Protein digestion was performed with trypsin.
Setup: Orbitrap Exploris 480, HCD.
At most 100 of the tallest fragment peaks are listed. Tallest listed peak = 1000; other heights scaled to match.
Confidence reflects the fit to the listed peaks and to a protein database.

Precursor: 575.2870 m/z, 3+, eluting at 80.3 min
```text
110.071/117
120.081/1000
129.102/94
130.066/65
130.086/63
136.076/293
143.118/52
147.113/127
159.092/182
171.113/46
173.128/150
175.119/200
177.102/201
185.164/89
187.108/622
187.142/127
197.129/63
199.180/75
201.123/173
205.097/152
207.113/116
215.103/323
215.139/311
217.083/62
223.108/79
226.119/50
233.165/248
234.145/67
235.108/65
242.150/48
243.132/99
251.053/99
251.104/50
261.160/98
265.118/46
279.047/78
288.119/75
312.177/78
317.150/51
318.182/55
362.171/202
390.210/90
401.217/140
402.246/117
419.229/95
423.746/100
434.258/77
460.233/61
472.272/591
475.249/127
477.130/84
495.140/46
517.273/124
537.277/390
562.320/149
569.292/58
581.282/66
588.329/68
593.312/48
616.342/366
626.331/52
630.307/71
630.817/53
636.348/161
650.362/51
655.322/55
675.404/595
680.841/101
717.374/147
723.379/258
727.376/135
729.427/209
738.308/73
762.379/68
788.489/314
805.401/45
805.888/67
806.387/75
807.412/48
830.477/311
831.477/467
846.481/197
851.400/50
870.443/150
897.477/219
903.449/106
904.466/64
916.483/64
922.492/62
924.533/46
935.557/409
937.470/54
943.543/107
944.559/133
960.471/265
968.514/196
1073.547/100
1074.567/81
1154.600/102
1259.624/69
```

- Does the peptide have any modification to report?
  No, there is none to report.

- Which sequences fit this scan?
    ISYTGELGWELYHR	0.99

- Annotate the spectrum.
  175.119 y1 | 312.177 y2 | 475.249 y3 | 588.329 y4 | 717.374 y5 | 903.449 y6 | 960.471 y7 | 1073.547 y8 | 537.277 y8²⁺ | 1259.624 y10 | 630.307 y10²⁺ | 680.841 y11²⁺ | 762.379 y12²⁺ | 805.888 y13²⁺ | 201.123 b2 | 173.128 a2 | 569.292 precursor-H2O³⁺ | 110.071 immonium H | 136.076 immonium Y | 159.092 immonium W | 806.387 y13²⁺ isotope
Apparently also in the isolation window: GFITIVDVQR (2+), giving 205.097 b2 | 318.182 b3 | 402.246 y3 | 419.229 b4 | 517.273 y4 | 616.342 y5 | 729.427 y6 | 830.477 y7